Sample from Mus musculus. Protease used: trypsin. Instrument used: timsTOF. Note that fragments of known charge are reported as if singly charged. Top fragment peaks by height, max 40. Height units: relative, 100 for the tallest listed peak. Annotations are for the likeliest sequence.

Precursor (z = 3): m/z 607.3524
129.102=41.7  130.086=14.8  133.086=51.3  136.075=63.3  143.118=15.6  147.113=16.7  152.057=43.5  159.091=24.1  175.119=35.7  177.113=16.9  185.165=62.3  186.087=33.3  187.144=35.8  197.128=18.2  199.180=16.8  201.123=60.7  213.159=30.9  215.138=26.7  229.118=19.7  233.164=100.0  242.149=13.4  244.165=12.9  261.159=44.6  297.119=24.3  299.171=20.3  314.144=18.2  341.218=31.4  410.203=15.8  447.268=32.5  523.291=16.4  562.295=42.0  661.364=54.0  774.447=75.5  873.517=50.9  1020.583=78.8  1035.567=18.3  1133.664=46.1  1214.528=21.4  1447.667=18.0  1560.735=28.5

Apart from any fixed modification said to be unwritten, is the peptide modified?
The answer is no.

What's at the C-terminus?
That is arginine (R).

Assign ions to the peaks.
a(2) (233.16), y(9) (1020.58), y(7) (774.45), VL-CO internal (185.17), y(6) (661.36), y(8) (873.52), y(10) (1133.66), b(2) (261.16), y(5) (562.30), y(1) (175.12), QG internal (186.09), y(4) (447.27), VL internal (213.16), GQI internal (299.17), QGQ internal (314.14), QI internal (242.15)

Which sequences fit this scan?
LFQGQILFVLVDSGKR, probability 99%